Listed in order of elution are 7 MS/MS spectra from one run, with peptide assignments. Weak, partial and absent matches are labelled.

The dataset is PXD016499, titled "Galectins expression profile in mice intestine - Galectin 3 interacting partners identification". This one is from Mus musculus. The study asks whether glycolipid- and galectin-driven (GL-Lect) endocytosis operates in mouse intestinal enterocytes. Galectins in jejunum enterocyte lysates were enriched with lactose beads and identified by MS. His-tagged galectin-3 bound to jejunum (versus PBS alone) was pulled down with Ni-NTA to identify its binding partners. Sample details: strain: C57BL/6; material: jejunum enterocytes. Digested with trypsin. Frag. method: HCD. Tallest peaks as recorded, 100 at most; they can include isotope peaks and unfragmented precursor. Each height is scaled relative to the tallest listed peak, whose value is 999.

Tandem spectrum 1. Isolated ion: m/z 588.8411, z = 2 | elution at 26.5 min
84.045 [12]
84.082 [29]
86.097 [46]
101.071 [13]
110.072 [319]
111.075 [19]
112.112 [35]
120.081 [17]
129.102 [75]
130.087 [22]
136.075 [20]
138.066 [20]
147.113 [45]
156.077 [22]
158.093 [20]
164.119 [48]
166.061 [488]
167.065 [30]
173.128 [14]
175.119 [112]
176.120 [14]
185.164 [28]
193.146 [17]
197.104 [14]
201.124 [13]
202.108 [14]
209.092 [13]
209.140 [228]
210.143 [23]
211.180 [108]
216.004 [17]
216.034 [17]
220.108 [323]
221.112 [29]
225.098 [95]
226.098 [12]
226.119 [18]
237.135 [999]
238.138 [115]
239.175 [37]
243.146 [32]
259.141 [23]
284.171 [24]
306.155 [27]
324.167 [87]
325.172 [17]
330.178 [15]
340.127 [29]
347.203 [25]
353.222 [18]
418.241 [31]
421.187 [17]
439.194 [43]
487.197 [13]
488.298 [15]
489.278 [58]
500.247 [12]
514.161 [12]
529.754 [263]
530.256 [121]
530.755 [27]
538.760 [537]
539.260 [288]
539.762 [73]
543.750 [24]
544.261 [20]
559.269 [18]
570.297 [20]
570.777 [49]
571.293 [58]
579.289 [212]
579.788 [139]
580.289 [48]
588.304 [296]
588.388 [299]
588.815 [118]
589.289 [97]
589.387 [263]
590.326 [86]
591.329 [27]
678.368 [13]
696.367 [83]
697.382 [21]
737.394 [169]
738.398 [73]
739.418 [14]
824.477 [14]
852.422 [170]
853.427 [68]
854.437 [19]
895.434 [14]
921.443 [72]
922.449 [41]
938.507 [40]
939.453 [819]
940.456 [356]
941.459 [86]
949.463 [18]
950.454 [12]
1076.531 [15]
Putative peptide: (+26)-VINKPVSEHK [0.40]
Peaks accounted for: 147.113 is y1, 284.171 is y2, 500.247 is y4, 696.367 is y6, 938.507 is y8, 239.175 is b2, 353.222 is b3, 129.102 is y1-H2O, 130.087 is y1-NH3, 678.368 is y6-H2O, 211.180 is a2, 84.045 is immonium E-H2O, 84.082 is immonium K-NH3, 86.097 is immonium L/I, 110.072 is immonium H, 111.075 is immonium H M+1

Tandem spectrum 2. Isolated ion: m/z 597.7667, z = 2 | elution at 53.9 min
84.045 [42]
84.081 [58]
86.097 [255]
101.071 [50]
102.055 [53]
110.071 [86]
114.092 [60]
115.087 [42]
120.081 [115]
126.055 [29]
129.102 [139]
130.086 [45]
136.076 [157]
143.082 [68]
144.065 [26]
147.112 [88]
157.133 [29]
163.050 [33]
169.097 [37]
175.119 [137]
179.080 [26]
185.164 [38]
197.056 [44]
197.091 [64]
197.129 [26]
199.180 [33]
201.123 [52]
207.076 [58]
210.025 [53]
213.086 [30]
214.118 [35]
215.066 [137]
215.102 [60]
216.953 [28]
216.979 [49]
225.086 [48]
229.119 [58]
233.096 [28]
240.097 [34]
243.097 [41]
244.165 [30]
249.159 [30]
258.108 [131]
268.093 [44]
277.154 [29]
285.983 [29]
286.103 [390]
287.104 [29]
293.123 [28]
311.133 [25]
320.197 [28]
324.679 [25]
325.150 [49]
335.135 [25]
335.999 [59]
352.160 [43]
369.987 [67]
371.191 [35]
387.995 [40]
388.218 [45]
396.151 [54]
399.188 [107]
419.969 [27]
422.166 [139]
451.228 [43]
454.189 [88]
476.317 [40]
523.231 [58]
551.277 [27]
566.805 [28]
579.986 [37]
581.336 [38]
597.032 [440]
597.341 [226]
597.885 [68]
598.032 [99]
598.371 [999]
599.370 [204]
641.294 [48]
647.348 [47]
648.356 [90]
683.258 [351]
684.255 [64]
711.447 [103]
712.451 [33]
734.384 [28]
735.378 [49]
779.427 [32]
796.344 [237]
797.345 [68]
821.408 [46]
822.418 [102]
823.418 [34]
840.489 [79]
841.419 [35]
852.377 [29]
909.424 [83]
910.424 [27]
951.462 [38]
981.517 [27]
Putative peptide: (ac)-DGALIC(cam)TSC(cam)R [0.70]
Peaks accounted for: 175.119 is y1, 523.231 is y4, 683.258 is y5, 796.344 is y6, 909.424 is y7, 215.066 is b2, 286.103 is b3, 399.188 is b4, 197.056 is b2-H2O, 268.093 is b3-H2O, 258.108 is a3, 371.191 is a4, 86.097 is immonium L/I, 287.104 is b3 M+1, 797.345 is y6 M+1, 910.424 is y7 M+1

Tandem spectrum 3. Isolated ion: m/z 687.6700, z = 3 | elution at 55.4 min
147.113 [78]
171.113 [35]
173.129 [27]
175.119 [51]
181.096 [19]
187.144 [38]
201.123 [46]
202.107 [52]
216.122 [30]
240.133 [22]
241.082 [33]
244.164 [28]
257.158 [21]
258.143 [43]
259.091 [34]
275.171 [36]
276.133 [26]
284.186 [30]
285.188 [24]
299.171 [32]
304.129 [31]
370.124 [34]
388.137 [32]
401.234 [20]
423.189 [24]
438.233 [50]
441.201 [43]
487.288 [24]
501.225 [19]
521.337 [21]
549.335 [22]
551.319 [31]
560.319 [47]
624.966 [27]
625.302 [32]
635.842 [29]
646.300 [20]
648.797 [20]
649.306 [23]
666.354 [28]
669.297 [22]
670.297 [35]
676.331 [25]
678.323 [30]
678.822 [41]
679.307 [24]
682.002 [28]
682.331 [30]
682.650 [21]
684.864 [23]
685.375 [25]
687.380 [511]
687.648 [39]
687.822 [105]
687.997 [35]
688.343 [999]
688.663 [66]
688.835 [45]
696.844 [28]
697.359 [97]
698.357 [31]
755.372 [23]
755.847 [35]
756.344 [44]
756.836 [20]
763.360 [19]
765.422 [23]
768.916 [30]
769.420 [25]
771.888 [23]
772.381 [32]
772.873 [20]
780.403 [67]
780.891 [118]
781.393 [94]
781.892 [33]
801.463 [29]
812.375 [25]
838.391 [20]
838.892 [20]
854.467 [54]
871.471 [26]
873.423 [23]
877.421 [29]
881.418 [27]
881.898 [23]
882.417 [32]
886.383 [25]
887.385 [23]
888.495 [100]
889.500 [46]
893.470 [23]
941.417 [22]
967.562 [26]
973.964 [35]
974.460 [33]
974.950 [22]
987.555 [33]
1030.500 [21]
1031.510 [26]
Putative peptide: LGQSDPAPLQHQVDIYQK with an aluminium ion in place of three protons (+23.958 Da); the site is not settled [0.90]
Peaks accounted for: 147.113 is y1, 275.171 is y2, 438.233 is y3, 551.319 is y4, 666.354 is y5, 765.422 is y6, 893.470 is y7, 684.864 is y11 2+, 768.916 is y13 2+, 838.391 is y14 2+, 171.113 is b2, 299.171 is b3, 648.797 is b12 2+, 755.847 is b14 2+, 812.375 is b15 2+, 257.158 is y2-H2O, 258.143 is y2-NH3, 886.383 is b9-NH3, 682.002 is p-NH3 3+, 682.331 is p-NH3 3+ M+1, 756.344 is b14 2+ M+1, 769.420 is y13 2+ M+1, 838.892 is y14 2+ M+1, 887.385 is b9-NH3 M+1

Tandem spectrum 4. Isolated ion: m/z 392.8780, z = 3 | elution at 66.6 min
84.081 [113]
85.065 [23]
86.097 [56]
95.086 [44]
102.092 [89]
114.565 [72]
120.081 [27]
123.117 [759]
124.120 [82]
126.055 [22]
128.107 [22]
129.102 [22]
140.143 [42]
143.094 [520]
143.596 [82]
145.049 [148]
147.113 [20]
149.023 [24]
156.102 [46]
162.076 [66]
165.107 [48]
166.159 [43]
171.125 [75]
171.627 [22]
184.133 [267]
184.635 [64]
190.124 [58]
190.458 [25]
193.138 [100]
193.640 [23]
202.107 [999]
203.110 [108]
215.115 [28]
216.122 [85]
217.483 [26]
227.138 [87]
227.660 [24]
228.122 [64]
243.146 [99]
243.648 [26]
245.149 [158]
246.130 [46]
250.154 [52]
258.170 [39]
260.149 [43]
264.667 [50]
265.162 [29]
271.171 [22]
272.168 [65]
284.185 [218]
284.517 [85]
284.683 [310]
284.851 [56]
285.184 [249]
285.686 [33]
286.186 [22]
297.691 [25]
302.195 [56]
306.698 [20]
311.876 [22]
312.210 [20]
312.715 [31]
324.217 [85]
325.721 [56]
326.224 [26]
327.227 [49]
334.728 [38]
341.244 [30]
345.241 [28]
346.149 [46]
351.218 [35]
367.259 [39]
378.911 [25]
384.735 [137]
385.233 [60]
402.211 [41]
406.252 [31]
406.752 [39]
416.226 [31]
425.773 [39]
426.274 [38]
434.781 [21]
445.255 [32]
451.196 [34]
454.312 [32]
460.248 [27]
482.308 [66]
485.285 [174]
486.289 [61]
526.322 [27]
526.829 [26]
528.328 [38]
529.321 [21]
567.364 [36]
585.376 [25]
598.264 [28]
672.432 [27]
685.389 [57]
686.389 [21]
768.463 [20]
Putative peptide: (ac)-LRGLPFGC(cam)SK [0.35]
Peaks accounted for: 147.113 is y1, 451.196 is y4, 598.264 is y5, 156.102 is b1, 482.308 is b4, 129.102 is y1-H2O, 351.218 is b3-H2O, 128.107 is a1, 454.312 is a4, 84.081 is immonium K-NH3, 86.097 is immonium L/I, 120.081 is immonium F

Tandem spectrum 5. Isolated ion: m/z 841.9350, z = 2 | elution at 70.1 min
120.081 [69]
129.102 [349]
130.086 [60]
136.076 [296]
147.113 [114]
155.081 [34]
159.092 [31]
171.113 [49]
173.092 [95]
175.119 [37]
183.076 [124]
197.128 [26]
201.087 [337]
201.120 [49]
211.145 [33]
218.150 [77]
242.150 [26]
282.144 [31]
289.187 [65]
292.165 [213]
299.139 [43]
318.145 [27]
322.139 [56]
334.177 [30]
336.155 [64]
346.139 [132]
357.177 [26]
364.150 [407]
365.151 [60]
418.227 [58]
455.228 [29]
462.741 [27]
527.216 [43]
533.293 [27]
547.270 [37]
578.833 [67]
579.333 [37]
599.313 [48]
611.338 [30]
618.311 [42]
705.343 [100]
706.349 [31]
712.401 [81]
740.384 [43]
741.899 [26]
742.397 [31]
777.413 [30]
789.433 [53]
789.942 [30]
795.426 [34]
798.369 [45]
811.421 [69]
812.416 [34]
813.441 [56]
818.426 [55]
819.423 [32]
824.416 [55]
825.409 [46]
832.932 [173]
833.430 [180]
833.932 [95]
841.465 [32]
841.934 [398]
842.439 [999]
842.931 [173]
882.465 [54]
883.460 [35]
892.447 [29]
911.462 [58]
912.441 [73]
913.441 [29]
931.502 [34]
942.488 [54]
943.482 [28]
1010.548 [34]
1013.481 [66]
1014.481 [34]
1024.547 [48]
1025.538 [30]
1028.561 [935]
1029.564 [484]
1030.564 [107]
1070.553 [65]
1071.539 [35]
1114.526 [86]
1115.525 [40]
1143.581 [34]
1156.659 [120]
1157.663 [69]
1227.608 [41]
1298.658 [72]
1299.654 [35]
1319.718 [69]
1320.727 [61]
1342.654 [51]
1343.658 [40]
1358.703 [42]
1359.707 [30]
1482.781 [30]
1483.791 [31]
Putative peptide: (ac)-SAYYKPLLSAEEAAK [0.90]
Peaks accounted for: 147.113 is y1, 218.150 is y2, 289.187 is y3, 418.227 is y4, 547.270 is y5, 618.311 is y6, 705.343 is y7, 818.426 is y8, 931.502 is y9, 1028.561 is y10, 1156.659 is y11, 578.833 is y11 2+, 1319.718 is y12, 1482.781 is y13, 741.899 is y13 2+, 777.413 is y14 2+, 201.087 is b2, 364.150 is b3, 527.216 is b4, 533.293 is b9 2+, 129.102 is y1-H2O, 130.086 is y1-NH3, 201.120 is y2-NH3, 1010.548 is y10-H2O, 183.076 is b2-H2O, 346.139 is b3-H2O, 173.092 is a2, 336.155 is a3, 832.932 is p-H2O 2+, 841.934 is p 2+, 211.145 is internal PL, 292.165 is internal YK, 455.228 is internal YYK, 611.338 is internal PLLSAE, 136.076 is immonium Y, 365.151 is b3 M+1, 579.333 is y11 2+ M+1, 706.349 is y7 M+1, 742.397 is y13 2+ M+1, 819.423 is y8 M+1, 833.430 is p-H2O 2+ M+1, 833.932 is p-H2O 2+ M+2, 1029.564 is y10 M+1, 1030.564 is y10 M+2, 1157.663 is y11 M+1, 1320.727 is y12 M+1, 1483.791 is y13 M+1

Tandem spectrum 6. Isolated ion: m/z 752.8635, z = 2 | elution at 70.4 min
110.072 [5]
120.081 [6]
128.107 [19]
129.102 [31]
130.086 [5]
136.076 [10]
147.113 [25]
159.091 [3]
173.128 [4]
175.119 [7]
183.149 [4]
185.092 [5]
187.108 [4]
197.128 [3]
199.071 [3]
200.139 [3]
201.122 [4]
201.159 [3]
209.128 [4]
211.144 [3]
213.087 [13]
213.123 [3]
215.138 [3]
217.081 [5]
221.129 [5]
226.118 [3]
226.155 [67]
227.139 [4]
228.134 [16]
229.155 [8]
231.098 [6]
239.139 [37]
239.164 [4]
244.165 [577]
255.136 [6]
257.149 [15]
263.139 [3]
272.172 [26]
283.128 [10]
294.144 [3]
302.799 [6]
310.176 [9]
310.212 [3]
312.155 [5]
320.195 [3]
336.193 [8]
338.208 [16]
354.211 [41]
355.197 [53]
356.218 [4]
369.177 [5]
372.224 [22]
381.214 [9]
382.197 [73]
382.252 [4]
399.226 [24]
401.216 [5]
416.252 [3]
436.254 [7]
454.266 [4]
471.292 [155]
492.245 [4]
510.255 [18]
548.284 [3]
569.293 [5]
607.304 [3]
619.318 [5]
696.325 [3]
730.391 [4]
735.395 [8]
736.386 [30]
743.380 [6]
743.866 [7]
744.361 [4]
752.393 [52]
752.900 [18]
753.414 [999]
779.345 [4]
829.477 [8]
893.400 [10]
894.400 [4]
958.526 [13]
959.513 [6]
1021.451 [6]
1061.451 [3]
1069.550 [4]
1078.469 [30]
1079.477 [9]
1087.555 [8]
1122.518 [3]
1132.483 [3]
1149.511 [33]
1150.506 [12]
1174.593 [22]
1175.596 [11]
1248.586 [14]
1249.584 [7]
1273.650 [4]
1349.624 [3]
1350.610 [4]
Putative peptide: (ac)-ITVAGQNC(cam)AFEPR [0.85]
Peaks accounted for: 175.119 is y1, 272.172 is y2, 401.216 is y3, 548.284 is y4, 619.318 is y5, 779.345 is y6, 893.400 is y7, 1021.451 is y8, 1078.469 is y9, 1149.511 is y10, 1248.586 is y11, 1349.624 is y12, 257.149 is b2, 356.218 is b3, 1061.451 is y9-NH3, 1132.483 is y10-NH3, 239.139 is b2-H2O, 338.208 is b3-H2O, 128.107 is a1, 229.155 is a2, 743.866 is p-H2O 2+, 120.081 is immonium F, 894.400 is y7 M+1, 1079.477 is y9 M+1, 1150.506 is y10 M+1, 1249.584 is y11 M+1

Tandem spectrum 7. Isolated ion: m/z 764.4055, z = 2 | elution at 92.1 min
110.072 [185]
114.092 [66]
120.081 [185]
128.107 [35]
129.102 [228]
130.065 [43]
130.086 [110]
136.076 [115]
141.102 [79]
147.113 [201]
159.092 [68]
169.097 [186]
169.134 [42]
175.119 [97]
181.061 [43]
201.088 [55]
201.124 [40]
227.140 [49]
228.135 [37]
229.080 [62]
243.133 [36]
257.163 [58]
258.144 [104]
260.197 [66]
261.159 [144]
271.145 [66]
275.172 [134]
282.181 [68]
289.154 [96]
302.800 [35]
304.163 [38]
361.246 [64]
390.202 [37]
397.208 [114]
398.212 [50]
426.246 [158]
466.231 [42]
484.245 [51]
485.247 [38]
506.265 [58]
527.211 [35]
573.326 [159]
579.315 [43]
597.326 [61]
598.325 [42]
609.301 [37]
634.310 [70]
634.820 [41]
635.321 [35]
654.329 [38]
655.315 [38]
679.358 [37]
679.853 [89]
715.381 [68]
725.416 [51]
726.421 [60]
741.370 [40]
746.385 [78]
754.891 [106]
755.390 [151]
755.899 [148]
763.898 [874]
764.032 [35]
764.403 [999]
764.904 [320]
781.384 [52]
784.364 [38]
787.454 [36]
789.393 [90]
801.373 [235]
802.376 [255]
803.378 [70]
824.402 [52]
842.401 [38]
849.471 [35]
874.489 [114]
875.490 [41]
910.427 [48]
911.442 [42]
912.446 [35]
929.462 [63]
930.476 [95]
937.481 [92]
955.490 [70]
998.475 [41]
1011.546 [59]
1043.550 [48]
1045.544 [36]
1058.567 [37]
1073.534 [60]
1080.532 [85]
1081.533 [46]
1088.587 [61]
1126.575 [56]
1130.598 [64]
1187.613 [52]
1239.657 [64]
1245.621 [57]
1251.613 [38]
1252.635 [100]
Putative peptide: (ac)-VFLDHSTLPDTLK [0.80]
Peaks accounted for: 147.113 is y1, 260.197 is y2, 361.246 is y3, 573.326 is y5, 787.454 is y7, 874.489 is y8, 1011.546 is y9, 1126.575 is y10, 1239.657 is y11, 289.154 is b2, 654.329 is b5, 842.401 is b7, 955.490 is b8, 634.820 is b11 2+, 129.102 is y1-H2O, 130.086 is y1-NH3, 271.145 is b2-H2O, 824.402 is b7-H2O, 937.481 is b8-H2O, 114.092 is a1, 261.159 is a2, 764.403 is p 2+, 110.072 is immonium H, 120.081 is immonium F, 635.321 is b11 2+ M+1, 764.904 is p 2+ M+1, 875.490 is y8 M+1